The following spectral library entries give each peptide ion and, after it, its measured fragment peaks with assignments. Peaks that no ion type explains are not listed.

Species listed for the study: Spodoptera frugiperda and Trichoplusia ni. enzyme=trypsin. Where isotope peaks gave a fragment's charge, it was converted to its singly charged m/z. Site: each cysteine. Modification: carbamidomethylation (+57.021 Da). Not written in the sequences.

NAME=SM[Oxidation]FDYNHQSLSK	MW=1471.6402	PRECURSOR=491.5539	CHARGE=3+
# m/z, Intensity, Ion
1238.574, 999, y(10)
129.103, 885, y(1)-H2O
147.113, 808, y(1)
136.076, 743, Imm-Y
130.086, 523, y(1)-NH3
234.145, 508, y(2)
171.076, 445, b(2)-CH4SO
235.075, 388, b(2)
120.081, 381, Imm-F
546.264, 372, y(9)++
470.221, 285, precursor-CH4SO+++
976.493, 232, y(8)
434.262, 186, y(4)
562.323, 183, y(5)
699.379, 175, y(6)
216.135, 128, y(2)-H2O
611.284, 121, y(10)-NH3++
Certainty: 0.99

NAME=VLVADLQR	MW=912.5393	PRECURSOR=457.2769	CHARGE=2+
# m/z, Intensity, Ion
701.395, 999, y(6)
602.326, 514, y(5)
185.165, 420, a(2)
213.160, 260, b(2)
416.262, 194, y(3)
814.480, 169, y(7)
531.290, 147, y(4)
175.119, 50, y(1)
286.148, 39, y(2)-NH3
684.370, 21, y(6)-NH3
312.229, 19, b(3)
303.178, 18, y(2)
171.113, 16, internal-VA
143.118, 15, internal-VA-CO
514.264, 12, y(4)-NH3
585.301, 12, y(5)-NH3
Certainty: 0.99

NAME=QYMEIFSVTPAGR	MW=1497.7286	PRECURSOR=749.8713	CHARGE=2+
# m/z, Intensity, Ion
834.450, 999, y(8)
1207.616, 549, y(11)
947.536, 413, y(9)
687.381, 398, y(7)
1076.583, 255, y(10)
400.230, 186, y(4)
501.280, 183, y(5)
264.135, 179, a(2)
740.874, 163, precursor-H2O++
406.143, 150, b(3)-NH3
261.091, 138, internal-ME
535.191, 125, b(4)-NH3
600.348, 108, y(6)
292.130, 106, b(2)
274.119, 104, b(2)-H2O
534.205, 93, b(4)-H2O
423.171, 88, b(3)
383.208, 58, y(4)-NH3
741.365, 56, precursor-NH3++
1370.678, 56, y(12)
175.119, 42, y(1)
405.158, 39, b(3)-H2O
647.289, 33, b(5)-H2O
136.075, 23, Imm-Y
120.081, 22, Imm-F
Certainty: 0.99

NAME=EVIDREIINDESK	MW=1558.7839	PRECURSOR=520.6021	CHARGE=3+
# m/z, Intensity, Ion
1331.682, 999, y(11)
724.364, 558, b(6)-H2O
592.258, 556, y(5)
1218.598, 502, y(10)
837.448, 496, b(7)-H2O
705.343, 407, y(6)
201.124, 249, a(2)
234.145, 207, y(2)
1103.569, 170, y(9)
1200.580, 131, y(10)-H2O
1313.667, 125, y(11)-H2O
478.214, 118, y(4)
595.321, 92, b(5)-H2O
345.177, 85, y(3)-H2O
363.188, 85, y(3)
1430.742, 82, y(12)
575.232, 81, y(5)-NH3
514.263, 77, internal-IDRE
147.113, 60, y(1)
129.103, 59, y(1)-H2O
229.118, 58, b(2)
401.179, 53, internal-DRE
211.108, 53, b(2)-H2O
818.427, 49, y(7)
216.134, 42, y(2)-H2O
230.078, 39, internal-ND
950.540, 35, b(8)-H2O
855.461, 34, b(7)
742.377, 31, b(6)
359.118, 27, internal-NDE
574.246, 24, y(5)-H2O
688.316, 24, y(6)-NH3
130.087, 23, y(1)-NH3
1086.548, 22, y(9)-NH3
286.152, 22, internal-RE
324.192, 22, b(3)-H2O
446.153, 21, internal-NDES
343.162, 18, internal-IND
228.134, 15, internal-IN
947.470, 14, y(8)
Certainty: 0.99

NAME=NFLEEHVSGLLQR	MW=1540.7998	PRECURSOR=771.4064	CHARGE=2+
# m/z, Intensity, Ion
673.400, 999, y(6)
1167.605, 800, y(10)
909.527, 687, y(8)
1280.694, 683, y(11)
1038.575, 622, y(9)
234.124, 565, a(2)
262.119, 445, b(2)
375.203, 271, b(3)
175.119, 89, y(1)
869.408, 88, b(7)
120.081, 80, Imm-F
243.135, 67, internal-LE
633.292, 64, b(5)
303.176, 52, y(2)
Certainty: 0.99